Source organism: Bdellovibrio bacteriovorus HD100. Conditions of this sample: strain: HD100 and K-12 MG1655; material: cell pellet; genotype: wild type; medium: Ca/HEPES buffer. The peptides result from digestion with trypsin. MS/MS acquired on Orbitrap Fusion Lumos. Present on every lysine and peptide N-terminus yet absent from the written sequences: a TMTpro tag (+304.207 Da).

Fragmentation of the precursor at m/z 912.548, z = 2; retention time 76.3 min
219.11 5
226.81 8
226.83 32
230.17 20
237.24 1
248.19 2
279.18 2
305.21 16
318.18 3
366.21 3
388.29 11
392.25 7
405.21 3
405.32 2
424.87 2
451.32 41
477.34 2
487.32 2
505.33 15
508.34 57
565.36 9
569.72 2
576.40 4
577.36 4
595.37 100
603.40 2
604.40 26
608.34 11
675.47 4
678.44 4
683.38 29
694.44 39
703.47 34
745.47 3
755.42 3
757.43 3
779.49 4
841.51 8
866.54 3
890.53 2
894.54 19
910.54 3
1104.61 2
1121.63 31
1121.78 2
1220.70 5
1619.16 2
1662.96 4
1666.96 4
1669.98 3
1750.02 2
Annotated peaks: intact tag at 305.21 | b1+ at 392.25 | y1+ at 451.32 | a2+ at 477.34 | b2-H2O+ at 487.32 | b2+ at 505.33 | y2+ at 565.36 | a3+ at 576.40 | b3+ at 604.40 | a4+ at 675.47 | y3+ at 678.44 | b4+ at 703.47 | y4+ at 779.49 | y5+ at 910.54 | y7-NH3+ at 1104.61 | y7+ at 1121.63 | y8+ at 1220.70
Putative peptide: SLVVPNMTLNK - 99%
Mods: only the fixed ones | Formula: C69[13C]14H144N16[15N]4O22S | Backbone bonds with an ion: 9 of 10 | Protein match: Membrane protein containing HD superfamily hydrolase domain (Bd1486, Q6MMY4) | Position in protein: 281-291 | Species: Bdellovibrio bacteriovorus | Measured neutral mass: 1823.081 Da | Residues whose order the peaks leave open: P5-N6